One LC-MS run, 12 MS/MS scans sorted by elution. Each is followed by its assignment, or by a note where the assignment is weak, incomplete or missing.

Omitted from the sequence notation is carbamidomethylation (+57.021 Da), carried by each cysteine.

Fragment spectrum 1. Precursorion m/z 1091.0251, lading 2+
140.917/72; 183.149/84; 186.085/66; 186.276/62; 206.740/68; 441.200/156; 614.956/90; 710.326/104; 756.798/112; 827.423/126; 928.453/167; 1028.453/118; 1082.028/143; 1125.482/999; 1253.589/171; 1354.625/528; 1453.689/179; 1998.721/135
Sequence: PIDDSSLVTKPDYEMSVER - probable
Peak labels:
140.917/72 <?>; 183.149/84 <a2>; 186.085/66 <?>; 186.276/62 <?>; 206.740/68 <?>; 441.200/156 <b4>; 614.956/90 <?>; 710.326/104 <b7-H2O>; 756.798/112 <?>; 827.423/126 <b8>; 928.453/167 <b9>; 1028.453/118 <y8>; 1082.028/143 <prec-H2O²⁺>; 1125.482/999 <y9>; 1253.589/171 <y10>; 1354.625/528 <y11>; 1453.689/179 <y12>; 1998.721/135 <?>

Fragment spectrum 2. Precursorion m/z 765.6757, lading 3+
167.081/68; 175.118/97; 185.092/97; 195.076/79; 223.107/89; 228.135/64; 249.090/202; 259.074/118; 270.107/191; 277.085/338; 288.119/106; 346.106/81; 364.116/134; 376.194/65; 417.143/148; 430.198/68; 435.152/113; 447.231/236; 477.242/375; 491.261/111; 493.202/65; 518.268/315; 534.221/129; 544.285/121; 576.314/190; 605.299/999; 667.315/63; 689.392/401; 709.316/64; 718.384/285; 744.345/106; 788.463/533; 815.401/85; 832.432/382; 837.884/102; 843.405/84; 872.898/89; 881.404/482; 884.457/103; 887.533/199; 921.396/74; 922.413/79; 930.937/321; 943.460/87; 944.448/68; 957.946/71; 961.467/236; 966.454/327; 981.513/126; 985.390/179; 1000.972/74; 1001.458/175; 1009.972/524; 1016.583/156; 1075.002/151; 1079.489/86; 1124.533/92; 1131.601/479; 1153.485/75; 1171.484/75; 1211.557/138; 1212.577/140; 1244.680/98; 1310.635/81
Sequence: M[Oxidation]ESAVSNLDVSYENLSAANSR with a sodium ion in place of a proton (+21.982 Da); the site is not settled - probable
Peak labels:
167.081/68 <?>; 175.118/97 <y1>; 185.092/97 <?>; 195.076/79 <?>; 223.107/89 <?>; 228.135/64 <internal-NL>; 249.090/202 <a2>; 259.074/118 <b2-H2O>; 270.107/191 <internal-ESA-H2O>; 277.085/338 <b2>; 288.119/106 <internal-ESA>; 346.106/81 <b3-H2O>; 364.116/134 <b3>; 376.194/65 <y3>; 417.143/148 <b4-H2O>; 430.198/68 <?>; 435.152/113 <b4>; 447.231/236 <y4>; 477.242/375 <?>; 491.261/111 <?>; 493.202/65 <?>; 518.268/315 <y5>; 534.221/129 <b5>; 544.285/121 <?>; 576.314/190 <?>; 605.299/999 <y6>; 667.315/63 <?>; 689.392/401 <?>; 709.316/64 <?>; 718.384/285 <y7>; 744.345/106 <prec-CH4SO³⁺>; 788.463/533 <?>; 815.401/85 <y8-NH3>; 832.432/382 <y8>; 837.884/102 <y15²⁺>; 843.405/84 <?>; 872.898/89 <y16-NH3²⁺>; 881.404/482 <y16²⁺>; 884.457/103 <?>; 887.533/199 <?>; 921.396/74 <b9-CH4SO>; 922.413/79 <?>; 930.937/321 <y17²⁺>; 943.460/87 <y9-H2O>; 944.448/68 <y9-NH3>; 957.946/71 <y18-NH3²⁺>; 961.467/236 <y9>; 966.454/327 <y18²⁺>; 981.513/126 <?>; 985.390/179 <b9>; 1000.972/74 <y19-H2O²⁺>; 1001.458/175 <y19-NH3²⁺>; 1009.972/524 <y19²⁺>; 1016.583/156 <?>; 1075.002/151 <?>; 1079.489/86 <?>; 1124.533/92 <y10>; 1131.601/479 <?>; 1153.485/75 <b11-H2O>; 1171.484/75 <b11>; 1211.557/138 <y11>; 1212.577/140 <?>; 1244.680/98 <?>; 1310.635/81 <y12>

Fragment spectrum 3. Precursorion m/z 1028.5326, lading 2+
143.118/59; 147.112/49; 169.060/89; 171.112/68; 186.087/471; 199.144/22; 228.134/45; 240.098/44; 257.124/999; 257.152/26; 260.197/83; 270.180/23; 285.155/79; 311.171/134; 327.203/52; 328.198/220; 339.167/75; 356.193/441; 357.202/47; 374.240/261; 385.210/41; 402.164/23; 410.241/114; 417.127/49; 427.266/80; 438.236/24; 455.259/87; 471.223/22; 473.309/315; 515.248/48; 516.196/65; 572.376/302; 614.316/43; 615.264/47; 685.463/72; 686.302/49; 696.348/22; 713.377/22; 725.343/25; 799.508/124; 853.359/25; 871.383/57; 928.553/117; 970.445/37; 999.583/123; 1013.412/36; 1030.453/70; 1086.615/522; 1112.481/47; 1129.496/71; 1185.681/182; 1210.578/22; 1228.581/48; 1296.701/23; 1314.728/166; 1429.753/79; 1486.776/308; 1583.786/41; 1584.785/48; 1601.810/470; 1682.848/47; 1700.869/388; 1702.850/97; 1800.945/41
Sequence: GQAVVN[Deamidated]GDEVSAENIVVNLK - confident
Peak labels:
143.118/59 <internal-AV-CO>; 147.112/49 <y1>; 169.060/89 <b2-NH3>; 171.112/68 <internal-AV>; 186.087/471 <b2>; 199.144/22 <internal-VV>; 228.134/45 <internal-NI>; 240.098/44 <b3-NH3>; 257.124/999 <b3>; 257.152/26 <?>; 260.197/83 <y2>; 270.180/23 <internal-AVV>; 285.155/79 <?>; 311.171/134 <?>; 327.203/52 <internal-NIV>; 328.198/220 <a4>; 339.167/75 <b4-NH3>; 356.193/441 <b4>; 357.202/47 <?>; 374.240/261 <y3>; 385.210/41 <internal-AVVN[Deamidated]>; 402.164/23 <internal-SAEN>; 410.241/114 <?>; 417.127/49 <internal-N[Deamidated]GDE>; 427.266/80 <a5>; 438.236/24 <b5-NH3>; 455.259/87 <b5>; 471.223/22 <?>; 473.309/315 <y4>; 515.248/48 <?>; 516.196/65 <?>; 572.376/302 <y5>; 614.316/43 <?>; 615.264/47 <?>; 685.463/72 <y6>; 686.302/49 <?>; 696.348/22 <?>; 713.377/22 <?>; 725.343/25 <?>; 799.508/124 <y7>; 853.359/25 <?>; 871.383/57 <b9>; 928.553/117 <y8>; 970.445/37 <b10>; 999.583/123 <y9>; 1013.412/36 <?>; 1030.453/70 <?>; 1086.615/522 <y10>; 1112.481/47 <?>; 1129.496/71 <?>; 1185.681/182 <y11>; 1210.578/22 <?>; 1228.581/48 <?>; 1296.701/23 <?>; 1314.728/166 <y12>; 1429.753/79 <y13>; 1486.776/308 <y14>; 1583.786/41 <y15-H2O>; 1584.785/48 <y15-NH3>; 1601.810/470 <y15>; 1682.848/47 <?>; 1700.869/388 <y16>; 1702.850/97 <?>; 1800.945/41 <?>

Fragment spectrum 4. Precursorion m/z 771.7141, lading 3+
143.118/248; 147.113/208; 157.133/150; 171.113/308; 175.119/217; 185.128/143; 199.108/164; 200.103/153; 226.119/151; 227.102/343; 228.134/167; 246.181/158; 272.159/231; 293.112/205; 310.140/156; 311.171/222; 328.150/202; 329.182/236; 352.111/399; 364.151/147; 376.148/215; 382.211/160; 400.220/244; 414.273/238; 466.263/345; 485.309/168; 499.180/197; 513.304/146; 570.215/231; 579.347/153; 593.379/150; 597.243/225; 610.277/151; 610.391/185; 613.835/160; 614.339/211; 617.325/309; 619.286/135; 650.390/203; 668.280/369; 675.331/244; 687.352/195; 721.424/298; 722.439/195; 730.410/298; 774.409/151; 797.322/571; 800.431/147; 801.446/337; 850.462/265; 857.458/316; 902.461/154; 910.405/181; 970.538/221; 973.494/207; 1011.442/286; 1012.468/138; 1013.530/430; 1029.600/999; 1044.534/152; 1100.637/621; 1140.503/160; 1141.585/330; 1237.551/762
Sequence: QVLGLVYETAPETIEAFCDR with an M+2 precursor - confident
Peak labels:
143.118/248 <?>; 147.113/208 <?>; 157.133/150 <?>; 171.113/308 <?>; 175.119/217 <y1>; 185.128/143 <?>; 199.108/164 <?>; 200.103/153 <?>; 226.119/151 <?>; 227.102/343 <?>; 228.134/167 <b2>; 246.181/158 <?>; 272.159/231 <?>; 293.112/205 <?>; 310.140/156 <internal-PET-H2O>; 311.171/222 <?>; 328.150/202 <internal-PET>; 329.182/236 <?>; 352.111/399 <?>; 364.151/147 <?>; 376.148/215 <?>; 382.211/160 <?>; 400.220/244 <?>; 414.273/238 <?>; 466.263/345 <?>; 485.309/168 <?>; 499.180/197 <?>; 513.304/146 <?>; 570.215/231 <?>; 579.347/153 <?>; 593.379/150 <?>; 597.243/225 <y4>; 610.277/151 <y10-H2O²⁺>; 610.391/185 <b6>; 613.835/160 <?>; 614.339/211 <?>; 617.325/309 <?>; 619.286/135 <y10²⁺>; 650.390/203 <?>; 668.280/369 <y5>; 675.331/244 <?>; 687.352/195 <?>; 721.424/298 <?>; 722.439/195 <?>; 730.410/298 <?>; 774.409/151 <?>; 797.322/571 <y6>; 800.431/147 <?>; 801.446/337 <?>; 850.462/265 <?>; 857.458/316 <?>; 902.461/154 <?>; 910.405/181 <y7>; 970.538/221 <?>; 973.494/207 <?>; 1011.442/286 <?>; 1012.468/138 <?>; 1013.530/430 <?>; 1029.600/999 <?>; 1044.534/152 <?>; 1100.637/621 <?>; 1140.503/160 <y9>; 1141.585/330 <?>; 1237.551/762 <y10>

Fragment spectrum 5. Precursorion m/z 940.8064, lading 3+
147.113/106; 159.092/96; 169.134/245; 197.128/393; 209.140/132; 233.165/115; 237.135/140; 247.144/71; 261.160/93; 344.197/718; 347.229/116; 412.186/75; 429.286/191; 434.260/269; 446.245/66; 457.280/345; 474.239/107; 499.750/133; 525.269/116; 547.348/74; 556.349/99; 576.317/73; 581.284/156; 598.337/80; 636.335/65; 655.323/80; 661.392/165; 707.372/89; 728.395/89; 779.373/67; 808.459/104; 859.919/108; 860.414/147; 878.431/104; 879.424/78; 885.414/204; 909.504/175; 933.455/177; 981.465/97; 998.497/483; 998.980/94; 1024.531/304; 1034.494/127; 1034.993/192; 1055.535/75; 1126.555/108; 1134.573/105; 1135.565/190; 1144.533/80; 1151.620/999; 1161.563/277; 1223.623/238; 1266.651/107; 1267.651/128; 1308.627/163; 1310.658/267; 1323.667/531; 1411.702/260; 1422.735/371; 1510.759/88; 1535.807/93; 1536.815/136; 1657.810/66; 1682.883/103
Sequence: VVGAM[Oxidation]PEANLYFVTSAQDTFNLSSLK with an M+2 precursor - confident
Peak labels:
147.113/106 <y1>; 159.092/96 <?>; 169.134/245 <?>; 197.128/393 <?>; 209.140/132 <?>; 233.165/115 <?>; 237.135/140 <?>; 247.144/71 <?>; 261.160/93 <?>; 344.197/718 <?>; 347.229/116 <y3>; 412.186/75 <internal-PEAN>; 429.286/191 <?>; 434.260/269 <y4>; 446.245/66 <y8-H2O²⁺>; 457.280/345 <?>; 474.239/107 <b5>; 499.750/133 <?>; 525.269/116 <internal-PEANL>; 547.348/74 <y5>; 556.349/99 <?>; 576.317/73 <?>; 581.284/156 <?>; 598.337/80 <?>; 636.335/65 <b7-CH4SO>; 655.323/80 <?>; 661.392/165 <y6>; 707.372/89 <b8-CH4SO>; 728.395/89 <?>; 779.373/67 <?>; 808.459/104 <y7>; 859.919/108 <?>; 860.414/147 <?>; 878.431/104 <?>; 879.424/78 <?>; 885.414/204 <b9>; 909.504/175 <y8>; 933.455/177 <?>; 981.465/97 <b10-NH3>; 998.497/483 <b10>; 998.980/94 <?>; 1024.531/304 <y9>; 1034.494/127 <?>; 1034.993/192 <?>; 1055.535/75 <?>; 1126.555/108 <?>; 1134.573/105 <y10-H2O>; 1135.565/190 <y10-NH3>; 1144.533/80 <b11-NH3>; 1151.620/999 <?>; 1161.563/277 <b11>; 1223.623/238 <y11>; 1266.651/107 <?>; 1267.651/128 <?>; 1308.627/163 <b12>; 1310.658/267 <y12>; 1323.667/531 <?>; 1411.702/260 <y13>; 1422.735/371 <?>; 1510.759/88 <y14>; 1535.807/93 <?>; 1536.815/136 <?>; 1657.810/66 <?>; 1682.883/103 <?>

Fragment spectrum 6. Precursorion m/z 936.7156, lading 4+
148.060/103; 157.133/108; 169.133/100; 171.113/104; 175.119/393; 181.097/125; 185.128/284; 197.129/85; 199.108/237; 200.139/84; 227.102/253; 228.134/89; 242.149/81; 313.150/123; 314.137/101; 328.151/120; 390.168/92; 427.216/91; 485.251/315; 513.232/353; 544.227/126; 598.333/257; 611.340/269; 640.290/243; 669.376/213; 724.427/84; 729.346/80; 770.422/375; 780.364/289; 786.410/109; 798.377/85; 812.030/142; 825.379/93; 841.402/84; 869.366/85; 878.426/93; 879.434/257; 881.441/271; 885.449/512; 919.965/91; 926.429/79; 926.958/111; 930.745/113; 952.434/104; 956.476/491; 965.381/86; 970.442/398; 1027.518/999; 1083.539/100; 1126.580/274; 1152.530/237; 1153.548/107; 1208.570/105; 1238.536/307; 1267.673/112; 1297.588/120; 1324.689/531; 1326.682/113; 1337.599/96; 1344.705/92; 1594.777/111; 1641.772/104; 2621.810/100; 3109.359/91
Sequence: ALIPTDLPSTEEPETPTNPVNSDPTVAADTALYFR with an M+1 precursor - likely / ALIPTDLPSTEEPETPTNPVN[Deamidated]SDPTVAADTALYFR - unlikely
Deamidation and a 13C precursor both add about 1 Da.
Peak labels for the first candidate:
148.060/103 <?>; 157.133/108 <a2>; 169.133/100 <internal-PV-CO>; 171.113/104 <internal-VA>; 175.119/393 <y1>; 181.097/125 <internal-PT-H2O>; 185.128/284 <b2>; 197.129/85 <internal-PV>; 199.108/237 <internal-PT>; 200.139/84 <?>; 227.102/253 <internal-EP>; 228.134/89 <?>; 242.149/81 <internal-VAA>; 313.150/123 <internal-PTN>; 314.137/101 <internal-PTD>; 328.151/120 <internal-PET>; 390.168/92 <?>; 427.216/91 <internal-IPTD>; 485.251/315 <y3>; 513.232/353 <internal-PVNSD>; 544.227/126 <internal-PSTEE>; 598.333/257 <y4>; 611.340/269 <b6>; 640.290/243 <internal-PETPTN>; 669.376/213 <y5>; 724.427/84 <b7>; 729.346/80 <?>; 770.422/375 <y6>; 780.364/289 <?>; 786.410/109 <?>; 798.377/85 <?>; 812.030/142 <?>; 825.379/93 <?>; 841.402/84 <?>; 869.366/85 <?>; 878.426/93 <?>; 879.434/257 <?>; 881.441/271 <?>; 885.449/512 <y7>; 919.965/91 <?>; 926.429/79 <?>; 926.958/111 <?>; 930.745/113 <?>; 952.434/104 <?>; 956.476/491 <y8>; 965.381/86 <?>; 970.442/398 <?>; 1027.518/999 <y9>; 1083.539/100 <?>; 1126.580/274 <y10>; 1152.530/237 <?>; 1153.548/107 <?>; 1208.570/105 <?>; 1238.536/307 <?>; 1267.673/112 <?>; 1297.588/120 <?>; 1324.689/531 <y12>; 1326.682/113 <?>; 1337.599/96 <?>; 1344.705/92 <?>; 1594.777/111 <b15>; 1641.772/104 <?>; 2621.810/100 <?>; 3109.359/91 <?>

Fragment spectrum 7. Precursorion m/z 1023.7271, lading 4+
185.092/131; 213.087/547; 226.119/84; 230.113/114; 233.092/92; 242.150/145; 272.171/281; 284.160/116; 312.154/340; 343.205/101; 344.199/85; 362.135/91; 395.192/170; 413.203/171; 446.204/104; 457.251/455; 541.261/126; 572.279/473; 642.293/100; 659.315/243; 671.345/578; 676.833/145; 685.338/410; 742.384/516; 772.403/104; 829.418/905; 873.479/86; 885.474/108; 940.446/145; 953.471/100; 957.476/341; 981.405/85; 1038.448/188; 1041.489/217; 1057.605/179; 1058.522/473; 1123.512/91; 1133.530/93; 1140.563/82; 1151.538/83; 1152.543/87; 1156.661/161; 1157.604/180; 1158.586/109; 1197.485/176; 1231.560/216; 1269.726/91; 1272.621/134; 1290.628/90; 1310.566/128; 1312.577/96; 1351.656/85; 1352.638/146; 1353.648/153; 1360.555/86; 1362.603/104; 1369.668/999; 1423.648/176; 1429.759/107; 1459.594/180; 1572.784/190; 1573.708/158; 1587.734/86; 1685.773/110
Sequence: YSEPSFNNVIITDDN[Deamidated]GRQFFDYVPDVTQSAVDNAPR - probable / YSEPSFNNVIITDDNGRQ[Deamidated]FFDYVPDVTQSAVDNAPR - unlikely
Peak labels for the first candidate:
185.092/131 <internal-PS>; 213.087/547 <internal-PD>; 226.119/84 <?>; 230.113/114 <internal-TQ>; 233.092/92 <b2-H2O>; 242.150/145 <?>; 272.171/281 <y2>; 284.160/116 <?>; 312.154/340 <internal-VPD>; 343.205/101 <y3>; 344.199/85 <?>; 362.135/91 <b3-H2O>; 395.192/170 <?>; 413.203/171 <internal-PDVT>; 446.204/104 <internal-PSFN>; 457.251/455 <y4>; 541.261/126 <internal-PDVTQ>; 572.279/473 <y5>; 642.293/100 <?>; 659.315/243 <internal-PSFNNV>; 671.345/578 <y6>; 676.833/145 <y13-NH3²⁺>; 685.338/410 <y13²⁺>; 742.384/516 <y7>; 772.403/104 <?>; 829.418/905 <y8>; 873.479/86 <?>; 885.474/108 <?>; 940.446/145 <y9-NH3>; 953.471/100 <?>; 957.476/341 <y9>; 981.405/85 <?>; 1038.448/188 <b9>; 1041.489/217 <y10-NH3>; 1057.605/179 <?>; 1058.522/473 <y10>; 1123.512/91 <?>; 1133.530/93 <b10-H2O>; 1140.563/82 <y11-NH3>; 1151.538/83 <b10>; 1152.543/87 <b10 iso1>; 1156.661/161 <?>; 1157.604/180 <y11>; 1158.586/109 <?>; 1197.485/176 <?>; 1231.560/216 <?>; 1269.726/91 <?>; 1272.621/134 <y12>; 1290.628/90 <?>; 1310.566/128 <?>; 1312.577/96 <b22²⁺>; 1351.656/85 <y13-H2O>; 1352.638/146 <y13-NH3>; 1353.648/153 <y13-NH3 iso1>; 1360.555/86 <?>; 1362.603/104 <?>; 1369.668/999 <y13>; 1423.648/176 <?>; 1429.759/107 <?>; 1459.594/180 <?>; 1572.784/190 <?>; 1573.708/158 <?>; 1587.734/86 <?>; 1685.773/110 <?>

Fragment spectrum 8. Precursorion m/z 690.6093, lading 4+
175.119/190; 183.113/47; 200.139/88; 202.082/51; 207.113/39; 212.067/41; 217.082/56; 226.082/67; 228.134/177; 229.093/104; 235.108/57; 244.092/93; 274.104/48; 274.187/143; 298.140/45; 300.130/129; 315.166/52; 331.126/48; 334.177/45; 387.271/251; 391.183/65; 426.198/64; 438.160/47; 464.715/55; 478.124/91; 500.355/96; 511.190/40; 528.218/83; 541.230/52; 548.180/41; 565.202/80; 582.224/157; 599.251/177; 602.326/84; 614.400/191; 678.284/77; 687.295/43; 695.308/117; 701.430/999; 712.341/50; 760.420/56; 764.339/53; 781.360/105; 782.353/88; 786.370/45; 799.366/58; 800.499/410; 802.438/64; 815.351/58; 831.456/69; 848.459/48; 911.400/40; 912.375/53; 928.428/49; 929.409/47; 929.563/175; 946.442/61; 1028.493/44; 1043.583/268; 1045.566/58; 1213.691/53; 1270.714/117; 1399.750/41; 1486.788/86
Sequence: NNANNAISFVQVSEGGLNEVSNILVR with an M+1 precursor - confident
Peak labels:
175.119/190 <y1>; 183.113/47 <?>; 200.139/88 <internal-VQ-CO>; 202.082/51 <internal-SN>; 207.113/39 <internal-SF-CO>; 212.067/41 <b2-NH3>; 217.082/56 <internal-SE>; 226.082/67 <internal-NE-H2O>; 228.134/177 <internal-VQ>; 229.093/104 <b2>; 235.108/57 <internal-SF>; 244.092/93 <internal-NE>; 274.104/48 <internal-SEG>; 274.187/143 <y2>; 298.140/45 <?>; 300.130/129 <b3>; 315.166/52 <internal-QVS>; 331.126/48 <internal-SEGG>; 334.177/45 <internal-SFV>; 387.271/251 <y3>; 391.183/65 <?>; 426.198/64 <?>; 438.160/47 <?>; 464.715/55 <?>; 478.124/91 <?>; 500.355/96 <y4>; 511.190/40 <b5-NH3>; 528.218/83 <b5>; 541.230/52 <?>; 548.180/41 <?>; 565.202/80 <?>; 582.224/157 <b6-NH3>; 599.251/177 <b6>; 602.326/84 <?>; 614.400/191 <y5>; 678.284/77 <?>; 687.295/43 <?>; 695.308/117 <b7-NH3>; 701.430/999 <y6>; 712.341/50 <b7>; 760.420/56 <?>; 764.339/53 <?>; 781.360/105 <b8-H2O>; 782.353/88 <?>; 786.370/45 <?>; 799.366/58 <b8>; 800.499/410 <y7>; 802.438/64 <?>; 815.351/58 <?>; 831.456/69 <?>; 848.459/48 <y16-H2O²⁺>; 911.400/40 <?>; 912.375/53 <?>; 928.428/49 <b9-H2O>; 929.409/47 <b9-NH3>; 929.563/175 <?>; 946.442/61 <b9>; 1028.493/44 <?>; 1043.583/268 <y9>; 1045.566/58 <?>; 1213.691/53 <y11>; 1270.714/117 <y12>; 1399.750/41 <y13>; 1486.788/86 <y14>

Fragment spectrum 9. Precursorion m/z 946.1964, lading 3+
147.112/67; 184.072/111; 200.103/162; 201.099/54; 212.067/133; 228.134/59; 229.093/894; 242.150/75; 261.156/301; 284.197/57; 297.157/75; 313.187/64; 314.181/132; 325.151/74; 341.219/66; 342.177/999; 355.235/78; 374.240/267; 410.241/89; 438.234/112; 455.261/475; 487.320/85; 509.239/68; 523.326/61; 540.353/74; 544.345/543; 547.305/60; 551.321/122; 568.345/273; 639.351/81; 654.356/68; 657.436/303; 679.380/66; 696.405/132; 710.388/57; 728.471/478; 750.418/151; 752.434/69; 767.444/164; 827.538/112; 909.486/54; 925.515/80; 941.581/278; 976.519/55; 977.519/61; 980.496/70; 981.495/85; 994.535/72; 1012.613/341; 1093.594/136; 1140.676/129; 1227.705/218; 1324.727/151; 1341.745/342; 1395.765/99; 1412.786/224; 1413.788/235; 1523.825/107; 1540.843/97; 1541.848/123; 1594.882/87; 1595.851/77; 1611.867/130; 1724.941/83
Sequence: NNILLQAGTSVLAQANSQANVALGLLNK with an M+1 precursor - confident
Peak labels:
147.112/67 <y1>; 184.072/111 <?>; 200.103/162 <internal-QA>; 201.099/54 <a2>; 212.067/133 <b2-NH3>; 228.134/59 <internal-NI>; 229.093/894 <b2>; 242.150/75 <internal-LQ>; 261.156/301 <y2>; 284.197/57 <internal-VLA>; 297.157/75 <?>; 313.187/64 <internal-LQA>; 314.181/132 <a3>; 325.151/74 <b3-NH3>; 341.219/66 <internal-NIL>; 342.177/999 <b3>; 355.235/78 <internal-LLQ>; 374.240/267 <y3>; 410.241/89 <?>; 438.234/112 <b4-NH3>; 455.261/475 <b4>; 487.320/85 <y4>; 509.239/68 <?>; 523.326/61 <?>; 540.353/74 <a5>; 544.345/543 <y5>; 547.305/60 <?>; 551.321/122 <b5-NH3>; 568.345/273 <b5>; 639.351/81 <?>; 654.356/68 <?>; 657.436/303 <y6>; 679.380/66 <b6-NH3>; 696.405/132 <b6>; 710.388/57 <?>; 728.471/478 <y7>; 750.418/151 <b7-NH3>; 752.434/69 <?>; 767.444/164 <b7>; 827.538/112 <y8>; 909.486/54 <?>; 925.515/80 <b9>; 941.581/278 <y9>; 976.519/55 <?>; 977.519/61 <?>; 980.496/70 <?>; 981.495/85 <?>; 994.535/72 <b10-H2O>; 1012.613/341 <y10>; 1093.594/136 <b11-H2O>; 1140.676/129 <y11>; 1227.705/218 <y12>; 1324.727/151 <y13-NH3>; 1341.745/342 <y13>; 1395.765/99 <y14-NH3>; 1412.786/224 <y14>; 1413.788/235 <y14 iso1>; 1523.825/107 <y15-NH3>; 1540.843/97 <y15>; 1541.848/123 <y15 iso1>; 1594.882/87 <?>; 1595.851/77 <?>; 1611.867/130 <y16>; 1724.941/83 <?>

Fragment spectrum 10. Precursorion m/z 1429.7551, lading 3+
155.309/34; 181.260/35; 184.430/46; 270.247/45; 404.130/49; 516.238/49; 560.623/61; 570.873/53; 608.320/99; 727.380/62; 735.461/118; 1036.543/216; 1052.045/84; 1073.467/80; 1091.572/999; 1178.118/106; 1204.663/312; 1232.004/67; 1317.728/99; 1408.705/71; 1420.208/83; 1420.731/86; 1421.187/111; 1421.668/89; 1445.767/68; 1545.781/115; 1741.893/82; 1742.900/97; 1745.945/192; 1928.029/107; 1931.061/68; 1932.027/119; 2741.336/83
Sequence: SVHGNLVLTDGPLQNPVWAQNIWLDAQIIPFESITQAAK with an M+3 precursor - possible / SVHGNLVLTDGPLQNPVWAQNIWLDAQ[Deamidated]IIPFESITQAAK with an M+2 precursor - unlikely / SVHGNLVLTDGPLQNPVWAQN[Deamidated]IWLDAQIIPFESITQAAK with an M+2 precursor - unlikely / SVHGNLVLTDGPLQN[Deamidated]PVWAQNIWLDAQIIPFESITQAAK with an M+2 precursor - unlikely
Deamidation and a 13C precursor both add about 1 Da.
Peak labels for the first candidate:
155.309/34 <?>; 181.260/35 <?>; 184.430/46 <?>; 270.247/45 <?>; 404.130/49 <?>; 516.238/49 <?>; 560.623/61 <?>; 570.873/53 <?>; 608.320/99 <b6>; 727.380/62 <?>; 735.461/118 <?>; 1036.543/216 <b10>; 1052.045/84 <?>; 1073.467/80 <?>; 1091.572/999 <y10>; 1178.118/106 <?>; 1204.663/312 <y11>; 1232.004/67 <?>; 1317.728/99 <y12>; 1408.705/71 <?>; 1420.208/83 <b26²⁺>; 1420.731/86 <?>; 1421.187/111 <?>; 1421.668/89 <?>; 1445.767/68 <?>; 1545.781/115 <b15>; 1741.893/82 <b17>; 1742.900/97 <b17 iso1>; 1745.945/192 <?>; 1928.029/107 <b18>; 1931.061/68 <y17>; 1932.027/119 <?>; 2741.336/83 <?>

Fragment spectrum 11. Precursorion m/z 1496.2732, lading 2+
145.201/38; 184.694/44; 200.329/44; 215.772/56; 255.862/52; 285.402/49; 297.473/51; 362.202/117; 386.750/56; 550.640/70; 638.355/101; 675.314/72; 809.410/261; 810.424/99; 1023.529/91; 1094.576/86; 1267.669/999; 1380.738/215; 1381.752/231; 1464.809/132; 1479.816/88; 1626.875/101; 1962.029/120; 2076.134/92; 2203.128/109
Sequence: LGASALM[Oxidation]QGLADGYFVLPFTLGNYLGGTK with an M+1 precursor - probable
Peak labels:
145.201/38 <?>; 184.694/44 <?>; 200.329/44 <?>; 215.772/56 <?>; 255.862/52 <?>; 285.402/49 <?>; 297.473/51 <?>; 362.202/117 <y4>; 386.750/56 <?>; 550.640/70 <?>; 638.355/101 <y6>; 675.314/72 <?>; 809.410/261 <y8>; 810.424/99 <?>; 1023.529/91 <y10>; 1094.576/86 <?>; 1267.669/999 <y12>; 1380.738/215 <y13>; 1381.752/231 <y13 iso1>; 1464.809/132 <?>; 1479.816/88 <y14>; 1626.875/101 <y15>; 1962.029/120 <y18>; 2076.134/92 <?>; 2203.128/109 <y21>

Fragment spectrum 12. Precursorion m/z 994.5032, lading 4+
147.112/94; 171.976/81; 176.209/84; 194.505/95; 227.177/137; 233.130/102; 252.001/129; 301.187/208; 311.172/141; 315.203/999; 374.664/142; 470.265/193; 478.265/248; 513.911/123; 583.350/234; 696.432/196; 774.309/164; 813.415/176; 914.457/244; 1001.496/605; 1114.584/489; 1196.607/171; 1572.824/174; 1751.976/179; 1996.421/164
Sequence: EAGVLLIEDGAQCFGTEIDGQSILGTALISTTSFYPAK with an M+2 precursor - probable
Peak labels:
147.112/94 <y1>; 171.976/81 <?>; 176.209/84 <?>; 194.505/95 <?>; 227.177/137 <internal-LL>; 233.130/102 <?>; 252.001/129 <?>; 301.187/208 <?>; 311.172/141 <?>; 315.203/999 <y3>; 374.664/142 <?>; 470.265/193 <b5>; 478.265/248 <y4>; 513.911/123 <?>; 583.350/234 <b6>; 696.432/196 <b7>; 774.309/164 <?>; 813.415/176 <y7>; 914.457/244 <y8>; 1001.496/605 <y9>; 1114.584/489 <y10>; 1196.607/171 <b12>; 1572.824/174 <?>; 1751.976/179 <y17-H2O>; 1996.421/164 <?>

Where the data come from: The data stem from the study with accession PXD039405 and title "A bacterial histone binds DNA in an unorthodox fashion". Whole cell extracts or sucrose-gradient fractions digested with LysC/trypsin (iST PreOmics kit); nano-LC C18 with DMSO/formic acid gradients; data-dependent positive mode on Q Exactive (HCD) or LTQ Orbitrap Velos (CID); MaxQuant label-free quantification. Sample details: organism: Bdellovibrio bacteriovorus; material: cells; extract: whole cell extract; method: Q Exactive, HCD, 120 min gradient. Digestion of the proteins employed trypsin. Which fragmentation method? HCD.